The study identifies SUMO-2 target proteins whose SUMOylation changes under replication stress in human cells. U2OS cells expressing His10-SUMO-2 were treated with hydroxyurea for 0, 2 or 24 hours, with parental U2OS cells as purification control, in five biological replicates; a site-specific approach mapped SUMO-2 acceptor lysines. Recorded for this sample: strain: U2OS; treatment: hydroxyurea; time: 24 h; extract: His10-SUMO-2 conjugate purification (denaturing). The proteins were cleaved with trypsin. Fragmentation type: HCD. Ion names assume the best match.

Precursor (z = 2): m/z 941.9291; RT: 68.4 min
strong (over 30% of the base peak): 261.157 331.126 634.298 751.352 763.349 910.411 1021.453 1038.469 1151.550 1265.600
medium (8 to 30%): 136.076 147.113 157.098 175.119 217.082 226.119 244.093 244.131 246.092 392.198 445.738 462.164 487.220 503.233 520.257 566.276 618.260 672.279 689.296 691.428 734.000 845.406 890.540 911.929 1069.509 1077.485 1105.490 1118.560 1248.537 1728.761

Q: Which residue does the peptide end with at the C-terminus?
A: K (lysine).

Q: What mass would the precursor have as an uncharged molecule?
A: 1881.844 Da = 2 × (m/z − 1.00728).

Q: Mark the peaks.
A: 147.113 [y1] | 261.157 [y2] | 392.198 [y3] | 520.257 [y4] | 634.298 [y5] | 763.349 [y6] | 910.411 [y7] | 1038.469 [y8] | 1151.550 [y9] | 1265.600 [y10] | 157.098 [b1] | 244.131 [b2] | 487.220 [b4] | 618.260 [b5] | 503.233 [y4-NH3] | 1021.453 [y8-NH3] | 226.119 [b2-H2O] | 217.082 [int SE] | 244.093 [int EN] | 246.092 [int NM] | 331.126 [int SEN] | 462.164 [int SENM]

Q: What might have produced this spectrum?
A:
#1 (carb)-ISENMNLQFENQMNK	high, 99%

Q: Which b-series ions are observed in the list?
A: b1, b2, b4 and b5.